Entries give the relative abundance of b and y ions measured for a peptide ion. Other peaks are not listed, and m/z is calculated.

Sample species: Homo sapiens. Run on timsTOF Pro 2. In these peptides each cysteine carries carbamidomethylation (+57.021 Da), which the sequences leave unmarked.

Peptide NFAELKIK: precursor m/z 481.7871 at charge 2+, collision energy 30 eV
260.197 : 12 (y2)
262.119 : 15 (b2)
333.156 : 9 (b3)
388.292 : 31 (y3)
462.198 : 17 (b4)
501.376 : 43 (y4)
630.419 : 67 (y5)
701.456 : 100 (y6)
848.524 : 13 (y7)

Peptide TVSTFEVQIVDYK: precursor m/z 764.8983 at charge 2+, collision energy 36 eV
288.155 : 45 (b3)
310.176 : 42 (y2)
425.203 : 24 (y3)
524.271 : 25 (y4)
637.356 : 32 (y5)
665.314 : 27 (b6)
764.383 : 25 (b7)
765.414 : 100 (y6)
864.483 : 5 (y7)
993.525 : 6 (y8)
1140.594 : 5 (y9)
1241.641 : 15 (y10)
1328.673 : 26 (y11)

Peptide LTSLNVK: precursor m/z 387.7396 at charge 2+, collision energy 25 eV
215.139 : 32 (b2)
246.181 : 95 (y2)
302.171 : 54 (b3)
360.224 : 38 (y3)
473.308 : 27 (y4)
560.340 : 69 (y5)
628.366 : 13 (b6)
661.388 : 100 (y6)

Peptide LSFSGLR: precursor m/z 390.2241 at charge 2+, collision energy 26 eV
288.203 : 20 (y2)
345.224 : 68 (y3)
432.257 : 97 (y4)
579.325 : 87 (y5)
666.357 : 100 (y6)

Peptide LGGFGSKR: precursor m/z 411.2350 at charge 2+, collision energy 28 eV
303.214 : 4 (y2)
375.203 : 13 (b4)
390.246 : 25 (y3)
447.267 : 85 (y4)
594.336 : 25 (y5)
651.357 : 26 (y6)
708.379 : 100 (y7)